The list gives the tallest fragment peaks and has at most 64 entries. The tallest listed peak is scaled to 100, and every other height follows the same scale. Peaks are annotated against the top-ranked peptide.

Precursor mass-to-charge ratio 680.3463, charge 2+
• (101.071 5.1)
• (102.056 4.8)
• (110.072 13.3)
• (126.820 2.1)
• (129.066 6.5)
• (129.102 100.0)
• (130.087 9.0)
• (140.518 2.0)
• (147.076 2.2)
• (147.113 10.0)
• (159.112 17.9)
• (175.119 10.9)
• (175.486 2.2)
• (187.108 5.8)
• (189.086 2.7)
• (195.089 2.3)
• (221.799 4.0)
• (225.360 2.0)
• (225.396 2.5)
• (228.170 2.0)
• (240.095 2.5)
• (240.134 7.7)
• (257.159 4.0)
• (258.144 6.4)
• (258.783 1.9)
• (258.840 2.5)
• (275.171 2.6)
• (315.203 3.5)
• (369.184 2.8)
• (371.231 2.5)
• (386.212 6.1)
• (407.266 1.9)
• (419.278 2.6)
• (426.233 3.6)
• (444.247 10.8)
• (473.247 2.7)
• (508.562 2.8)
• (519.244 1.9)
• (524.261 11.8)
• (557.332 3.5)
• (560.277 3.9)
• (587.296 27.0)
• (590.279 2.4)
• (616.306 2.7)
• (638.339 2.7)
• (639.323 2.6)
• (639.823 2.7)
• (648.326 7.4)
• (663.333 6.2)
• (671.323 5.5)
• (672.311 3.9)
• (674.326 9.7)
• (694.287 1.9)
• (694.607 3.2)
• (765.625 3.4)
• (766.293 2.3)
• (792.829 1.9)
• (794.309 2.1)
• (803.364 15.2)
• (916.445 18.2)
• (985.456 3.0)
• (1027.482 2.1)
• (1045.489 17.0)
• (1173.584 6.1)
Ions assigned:
175.119: y1
386.212: y3
473.247: y4
560.277: y5
674.326: y6
803.364: y7
916.445: y8
1045.489: y9
1173.584: y10
587.296: y10^2
187.108: b2
315.203: b3
444.247: b4
557.332: b5
369.184: y3-NH3
1027.482: y9-H2O
426.233: b4-H2O
159.112: a2
371.231: int KEI
102.056: imm E
What it could be:
* SVKEIENSSPNR, 99%
Mods: none
Monoisotopic mass: 1358.6790 Da
Explained intensity: 39%
Protein: Terminal uridylyltransferase 4 (TUT4, Q5TAX3)
Location: 41-52
Organism: Homo sapiens
Measured neutral mass: 1358.678 Da
Residues the ladder does not order: S1-V2, P10-N11

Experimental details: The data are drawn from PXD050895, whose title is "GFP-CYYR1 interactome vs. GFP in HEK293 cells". The biological material was derived from Homo sapiens. Experimental condition: strain: HEK293; material: cell lysate; extract: GFP-Trap affinity pull-down. Proteins were subjected to digestion with trypsin. Note that the data were acquired on Q Exactive HF-X with HCD fragmentation.